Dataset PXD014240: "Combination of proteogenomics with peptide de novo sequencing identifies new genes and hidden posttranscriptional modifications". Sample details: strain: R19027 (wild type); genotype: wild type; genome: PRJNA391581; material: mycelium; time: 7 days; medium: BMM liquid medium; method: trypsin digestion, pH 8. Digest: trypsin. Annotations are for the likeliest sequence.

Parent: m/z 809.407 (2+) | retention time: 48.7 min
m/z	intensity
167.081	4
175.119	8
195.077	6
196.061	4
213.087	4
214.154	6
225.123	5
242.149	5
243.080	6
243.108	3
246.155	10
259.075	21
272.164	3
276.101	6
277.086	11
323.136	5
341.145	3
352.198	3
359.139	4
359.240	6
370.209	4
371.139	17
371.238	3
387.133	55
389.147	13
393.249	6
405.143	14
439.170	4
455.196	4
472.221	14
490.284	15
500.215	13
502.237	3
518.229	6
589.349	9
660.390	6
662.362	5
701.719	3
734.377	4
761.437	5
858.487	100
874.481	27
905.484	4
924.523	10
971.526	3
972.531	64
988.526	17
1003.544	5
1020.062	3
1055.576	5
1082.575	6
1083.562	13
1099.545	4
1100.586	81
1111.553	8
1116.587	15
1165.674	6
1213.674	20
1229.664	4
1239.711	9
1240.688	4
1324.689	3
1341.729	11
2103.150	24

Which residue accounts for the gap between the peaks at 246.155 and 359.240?
The gap amounts to 113.085; the matching residue is leucine or isoleucine (L/I) at residue mass 113.084.

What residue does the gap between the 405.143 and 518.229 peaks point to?
Gap: 113.086 | Match: leucine or isoleucine (L/I) | Residue mass: 113.084

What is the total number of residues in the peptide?
It has 14 residues.

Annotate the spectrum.
* 175.12 = y1 +R
* 246.16 = y2 +A
* 359.24 = y3 +I
* 490.28 = y4 +M
* 589.35 = y5 +V
* 660.39 = y6 +A
* 761.44 = y7 +T
* 858.49 = y8 +P
* 972.53 = y9 +N
* 1100.59 = y10 +Q
* 1213.67 = y11 +I
* 1341.73 = y12 +Q
* 277.09 = b2 +EM[+15.9949]
* 405.14 = b3 +Q
* 518.23 = b4 +I
* 1082.58 = y10-H2O
* 1083.56 = y10-NH3
* 662.36 = y12-H2O++
* 213.09 = b2-CH4SO
* 259.08 = b2-H2O
* 341.15 = b3-CH4SO
* 387.13 = b3-H2O
* 500.22 = b4-H2O
* 214.15 = int QI-CO
* 242.15 = int QI
* 243.11 = int QN
* 276.10 = int M[+15.9949]Q
* 370.21 = int QIQ

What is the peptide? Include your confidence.
* EM[+15.9949]QIQNPTAVMIAR (prob. 99%)

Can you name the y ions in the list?
y1, y2, y3, y4, y5, y6, y7, y8, y9, y10, y11 and y12.

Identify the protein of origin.
T-complex protein 1 subunit zeta (SMACR_06051, A0A8S8ZLC5), residues 66 to 79.

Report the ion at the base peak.
You are looking at y8 at m/z 858.487, which corresponds to the last 8 residues (PTAVMIAR), charge 1+.